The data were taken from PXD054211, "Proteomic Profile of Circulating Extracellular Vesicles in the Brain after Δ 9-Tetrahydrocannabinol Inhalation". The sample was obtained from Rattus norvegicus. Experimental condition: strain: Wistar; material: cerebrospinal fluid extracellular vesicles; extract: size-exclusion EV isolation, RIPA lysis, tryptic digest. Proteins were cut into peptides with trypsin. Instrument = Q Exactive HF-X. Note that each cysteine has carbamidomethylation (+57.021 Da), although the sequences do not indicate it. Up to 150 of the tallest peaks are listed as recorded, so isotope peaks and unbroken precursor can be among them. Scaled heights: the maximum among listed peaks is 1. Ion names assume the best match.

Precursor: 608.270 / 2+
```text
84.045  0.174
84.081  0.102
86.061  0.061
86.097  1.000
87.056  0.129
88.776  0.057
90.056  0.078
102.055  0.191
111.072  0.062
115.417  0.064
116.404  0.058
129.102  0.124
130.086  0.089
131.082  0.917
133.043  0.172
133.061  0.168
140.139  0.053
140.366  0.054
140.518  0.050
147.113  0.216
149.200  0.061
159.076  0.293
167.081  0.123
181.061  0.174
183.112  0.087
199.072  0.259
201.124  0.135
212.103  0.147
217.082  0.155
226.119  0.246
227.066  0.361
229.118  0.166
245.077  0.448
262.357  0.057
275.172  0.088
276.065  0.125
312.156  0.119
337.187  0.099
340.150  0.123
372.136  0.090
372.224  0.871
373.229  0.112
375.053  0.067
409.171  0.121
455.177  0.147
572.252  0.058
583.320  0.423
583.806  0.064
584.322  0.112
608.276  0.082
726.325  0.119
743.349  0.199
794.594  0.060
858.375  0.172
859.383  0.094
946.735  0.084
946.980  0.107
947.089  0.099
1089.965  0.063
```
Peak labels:
147.113 y1
275.172 y2
372.224 y3
583.320 y5
743.349 y6
858.375 y7
245.077 b2
129.102 y1-18
130.086 y1-17
726.325 y6-17
227.066 b2-18
340.150 b3-18
455.177 b4-18
102.055 a1
217.082 a2
201.124 DL-28 internal
212.103 PN internal
226.119 PQ internal
229.118 DL internal
276.065 DC internal
372.136 CPN internal
84.045 immonium E-18
84.081 immonium K-17
86.097 immonium L/I
87.056 immonium N
133.043 immonium C(cam)
373.229 y3+i
584.322 y5+i
859.383 y7+i
Best match: EDLDCPNPQK
Confidence: very high
Could also be: none close
Elemental formula: C49H78N14O20S; Intensity explained: 64%; Species: Rattus norvegicus; Measured neutral mass: 1214.525 Da; Order not shown by the fragments: E1-D2, P6-N7